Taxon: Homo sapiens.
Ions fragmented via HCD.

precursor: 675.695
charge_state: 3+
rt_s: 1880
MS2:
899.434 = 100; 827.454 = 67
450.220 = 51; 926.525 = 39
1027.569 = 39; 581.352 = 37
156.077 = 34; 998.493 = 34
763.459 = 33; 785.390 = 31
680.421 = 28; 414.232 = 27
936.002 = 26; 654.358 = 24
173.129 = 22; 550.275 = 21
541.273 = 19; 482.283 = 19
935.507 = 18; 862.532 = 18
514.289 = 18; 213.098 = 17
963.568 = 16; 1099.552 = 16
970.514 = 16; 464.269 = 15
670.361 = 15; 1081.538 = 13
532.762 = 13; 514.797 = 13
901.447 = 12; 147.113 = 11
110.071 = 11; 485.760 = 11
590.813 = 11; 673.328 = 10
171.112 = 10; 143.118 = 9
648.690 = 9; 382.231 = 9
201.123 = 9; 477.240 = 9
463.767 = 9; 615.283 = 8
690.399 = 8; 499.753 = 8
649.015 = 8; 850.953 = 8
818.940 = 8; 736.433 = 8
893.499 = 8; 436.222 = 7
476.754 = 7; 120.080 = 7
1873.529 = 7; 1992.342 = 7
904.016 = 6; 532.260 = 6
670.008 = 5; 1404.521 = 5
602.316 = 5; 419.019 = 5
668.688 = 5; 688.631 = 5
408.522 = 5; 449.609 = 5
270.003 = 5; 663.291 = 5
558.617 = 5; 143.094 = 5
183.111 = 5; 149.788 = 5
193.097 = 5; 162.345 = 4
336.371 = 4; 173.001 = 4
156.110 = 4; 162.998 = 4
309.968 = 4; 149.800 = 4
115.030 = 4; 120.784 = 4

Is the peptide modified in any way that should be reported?
Yes, the peptide bears oxidation on M13.

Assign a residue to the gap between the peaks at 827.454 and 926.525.
The spacing of 99.071 matches valine (V), whose residue mass is 99.068.

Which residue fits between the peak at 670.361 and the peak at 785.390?
The interval measures 115.029 and matches aspartate (D), residue mass 115.027.

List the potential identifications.
AVQRGSADNVTVM[Oxidation]VVRIGH (secure, 99%)

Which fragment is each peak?
156.077 (y1), 213.098 (y2), 482.283 (y4), 581.352 (y5), 680.421 (y6), 827.454 (y7), 414.232 (y7 2+), 926.525 (y8), 463.767 (y8 2+), 1027.569 (y9), 514.289 (y9 2+), 171.112 (b2), 670.361 (b7), 785.390 (b8), 899.434 (b9), 450.220 (b9 2+), 998.493 (b10), 499.753 (b10 2+), 1099.552 (b11), 550.275 (b11 2+), 673.328 (b13 2+), 935.507 (b18 2+), 464.269 (y4-H2O), 763.459 (y7-CH4SO), 382.231 (y7-CH4SO 2+), 963.568 (y9-CH4SO), 1081.538 (b11-H2O), 541.273 (b11-H2O 2+), 590.813 (b12-H2O 2+), 143.118 (a2), 654.358 (precursor-CH4SO 3+), 173.129 (internal VT-CO), 183.111 (internal VT-H2O), 201.123 (internal VT), 110.071 (immonium H), 936.002 (b18 2+ isotope)

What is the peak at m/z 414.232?
m/z 414.232 is assigned as y7 2+, that is, the last 7 residues (MVVRIGH), charge 2+.

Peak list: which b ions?
b2, b7, b8, b9, b10, b11, b13 and b18.

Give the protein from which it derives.
Integrin-linked kinase-associated serine/threonine phosphatase 2C (ILKAP, Q9H0C8), residues 374 to 392.